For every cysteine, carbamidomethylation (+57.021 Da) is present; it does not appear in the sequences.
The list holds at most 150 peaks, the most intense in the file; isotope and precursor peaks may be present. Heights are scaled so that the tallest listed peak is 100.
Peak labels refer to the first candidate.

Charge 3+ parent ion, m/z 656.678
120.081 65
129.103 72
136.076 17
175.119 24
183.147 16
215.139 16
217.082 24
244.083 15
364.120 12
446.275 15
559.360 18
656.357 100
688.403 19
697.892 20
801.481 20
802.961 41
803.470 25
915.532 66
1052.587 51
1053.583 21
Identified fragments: y1 (175.119); y4 (446.275); y5 (559.360); y6 (688.403); y7 (801.481); y8 (915.532); y9 (1052.587); y13^2 (697.892); y15^2 (802.961); b2 (217.082); b3 (364.120); int(IT) (215.139); y15^2 iso1 (803.470); y9 iso1 (1053.583)
Candidate sequences:
#1 TDM(ox)PLGTAIHNIEITLGR [0.99]
Monoisotopic mass: 1967.0146 Da
Backbone bonds with an ion: 10 of 17
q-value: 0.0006
Organism: Arabidopsis thaliana
Peptide ends: one end was not made by the enzyme
Stretches of unproven order: T1-D2, P4-L5, G6-I9, T15-G17

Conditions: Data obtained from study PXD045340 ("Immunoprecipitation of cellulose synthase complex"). Taxon: Arabidopsis thaliana. Recorded for this sample: material: seedlings; genotype: expressing LTi6b-GFP; treatment: control bait LTi6b-GFP; time: 10 days old; extract: GFP-Trap immunoprecipitation, on-bead trypsin digest. The proteins underwent trypsin digestion. Setup: Q Exactive, HCD.